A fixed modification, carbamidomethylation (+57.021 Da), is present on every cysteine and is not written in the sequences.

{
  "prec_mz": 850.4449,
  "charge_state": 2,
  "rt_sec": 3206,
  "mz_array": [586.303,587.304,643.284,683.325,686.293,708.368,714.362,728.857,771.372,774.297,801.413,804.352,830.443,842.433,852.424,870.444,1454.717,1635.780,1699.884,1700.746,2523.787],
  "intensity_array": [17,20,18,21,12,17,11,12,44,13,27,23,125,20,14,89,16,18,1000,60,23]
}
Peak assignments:
y7: 830.443
b5: 586.303
b7: 771.372
b8: 870.444
b13: 1454.717
b6-NH3: 683.325
b8-H2O: 852.424
prec: 1699.884
Ranking:
* VKGWDNAVPVCEVVK, 90%
Chemical formula: C76H122N20O22S | Precursor error: -0.6 ppm | Explained intensity: 83% | Neutral mass: 1698.875 Da

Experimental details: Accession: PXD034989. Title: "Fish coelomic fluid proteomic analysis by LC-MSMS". The proteins had been digested by trypsin. Spectra from timsTOF Pro.